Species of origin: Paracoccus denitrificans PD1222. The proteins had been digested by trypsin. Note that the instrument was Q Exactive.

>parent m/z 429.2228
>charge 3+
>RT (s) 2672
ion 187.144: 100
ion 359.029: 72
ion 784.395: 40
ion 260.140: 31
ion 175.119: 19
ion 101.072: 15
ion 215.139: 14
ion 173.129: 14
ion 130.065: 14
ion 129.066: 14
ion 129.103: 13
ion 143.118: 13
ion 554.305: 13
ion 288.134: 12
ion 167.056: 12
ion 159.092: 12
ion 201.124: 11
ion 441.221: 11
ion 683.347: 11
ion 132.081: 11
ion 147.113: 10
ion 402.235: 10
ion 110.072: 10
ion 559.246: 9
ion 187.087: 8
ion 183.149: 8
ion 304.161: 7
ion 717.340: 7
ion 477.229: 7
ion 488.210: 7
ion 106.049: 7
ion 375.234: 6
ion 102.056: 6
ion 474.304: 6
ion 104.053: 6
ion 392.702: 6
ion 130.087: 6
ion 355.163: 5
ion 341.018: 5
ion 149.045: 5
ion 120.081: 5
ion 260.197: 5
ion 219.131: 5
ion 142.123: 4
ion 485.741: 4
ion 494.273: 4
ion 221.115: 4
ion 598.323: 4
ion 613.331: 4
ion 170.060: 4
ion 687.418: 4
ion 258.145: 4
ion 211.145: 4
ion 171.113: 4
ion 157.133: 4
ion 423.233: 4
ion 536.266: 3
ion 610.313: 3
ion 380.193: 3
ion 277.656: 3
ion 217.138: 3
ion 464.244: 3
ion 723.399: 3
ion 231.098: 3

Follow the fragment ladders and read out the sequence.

Taking the precursor at m/z 429.2228 with its charge of 3+, we get a neutral mass of 1284.647 Da.

y series, C-terminal residue first, counted from water plus a proton (19.018):
y1 175.119: +156.101 = R
y2 304.161: +129.042 = E
y3 441.221: +137.060 = H
y4 554.305: +113.084 = L/I
y5 683.347: +129.042 = E
y6 784.395: +101.048 = T
Mass difference, last y ion to MH+: 501.26 = a gap, left open

Combined: [501.26 Da]TELHER. These steps give only the mass of each gap. L = Leu or Ile.

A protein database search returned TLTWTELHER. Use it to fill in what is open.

TLTW accounts for the 501.26 gap (calc. 501.259).
Peptide mass: 1284.646 Da (calculated).

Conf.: 0.99
Matched peaks: [(175.12, "y1"), (304.16, "y2"), (441.22, "y3"), (221.12, "y3++"), (554.31, "y4"), (277.66, "y4++"), (683.35, "y5"), (784.40, "y6"), (392.70, "y6++"), (485.74, "y7++"), (536.27, "y8++"), (215.14, "b2"), (477.23, "y7-NH3++"), (187.14, "a2"), (380.19, "int ELH"), (102.06, "immonium E"), (110.07, "immonium H"), (159.09, "immonium W")]